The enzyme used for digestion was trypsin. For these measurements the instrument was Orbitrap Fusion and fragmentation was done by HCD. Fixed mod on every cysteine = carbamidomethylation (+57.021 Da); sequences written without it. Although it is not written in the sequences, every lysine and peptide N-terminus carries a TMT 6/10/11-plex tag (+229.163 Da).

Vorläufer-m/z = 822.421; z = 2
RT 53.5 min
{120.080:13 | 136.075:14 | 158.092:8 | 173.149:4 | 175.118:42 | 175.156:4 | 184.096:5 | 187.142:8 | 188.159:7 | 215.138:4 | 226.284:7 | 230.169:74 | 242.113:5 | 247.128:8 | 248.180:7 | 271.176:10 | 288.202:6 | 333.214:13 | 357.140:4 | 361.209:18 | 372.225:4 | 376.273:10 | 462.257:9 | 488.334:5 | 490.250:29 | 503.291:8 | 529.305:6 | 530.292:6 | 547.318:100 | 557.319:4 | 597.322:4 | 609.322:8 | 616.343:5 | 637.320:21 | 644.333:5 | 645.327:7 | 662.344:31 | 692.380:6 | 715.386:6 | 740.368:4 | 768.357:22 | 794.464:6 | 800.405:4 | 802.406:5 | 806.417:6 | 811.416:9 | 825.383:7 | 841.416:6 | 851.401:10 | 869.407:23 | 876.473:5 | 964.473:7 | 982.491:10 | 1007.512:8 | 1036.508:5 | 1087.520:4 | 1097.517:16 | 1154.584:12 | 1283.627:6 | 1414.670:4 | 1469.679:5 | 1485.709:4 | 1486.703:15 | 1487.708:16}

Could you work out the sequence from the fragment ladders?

For precursor m/z 822.421 and charge 2+: neutral mass 1642.827 Da.

y series (read from the C-terminus; start 19.018, water plus a proton):
y1 175.118: +156.100 = R
y2 288.202: +113.084 = L/I
y(n) 547.318: +259.116 = a mass that would fit C(+57.02) + V, or M + Q
y(n) 662.344: +115.026 = a mass that would fit D
y(n) 876.473: +214.129 = a mass that would fit L/I + T
y(n) 1007.512: +131.039 = M
y(n) 1154.584: +147.072 = F
y(n) 1283.627: +129.043 = E
The gap from the last y ion to the whole peptide (MH+) is 360.21, which corresponds to M with the terminal +229.16

Reading the b ions from the N-terminus, with a proton (1.007) as the start:
b1 361.209: +360.202 = M with the terminal +229.16
b2 490.250: +129.041 = E
b3 637.320: +147.070 = F
b4 768.357: +131.037 = M
b5 869.407: +101.050 = T
b6 982.491: +113.084 = L/I
b7 1097.517: +115.026 = a mass that would fit D

Together the steps give MEFMTL{115.026}{259.116}LR, with each open stretch written as its mass. L = Leu or Ile.

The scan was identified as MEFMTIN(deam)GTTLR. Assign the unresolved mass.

115.026 Da is N(deam), whose residues add up to 115.027.
259.116 Da is GTT, whose residues add up to 259.117.
Calculated mass 1642.826 Da; observed 1642.827 Da.

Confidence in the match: confident
Peak assignments:
y1: 175.118
y2: 288.202
y5: 547.318
y6: 662.344
y8: 876.473
y9: 1007.512
y10: 1154.584
y11: 1283.627
b1: 361.209
b2: 490.250
b3: 637.320
b4: 768.357
b5: 869.407
b6: 982.491
b7: 1097.517
y1-NH3: 158.092
y2-NH3: 271.176
y3-NH3: 372.225
y5-H2O: 529.305
y5-NH3: 530.292
y6-H2O: 644.333
b5-H2O: 851.401
b6-H2O: 964.473
a1: 333.214
a2: 462.257
a3: 609.322
a4: 740.368
a5: 841.416
int TI-CO: 187.142
int TI: 215.138
immonium F: 120.080
intact tag: 230.169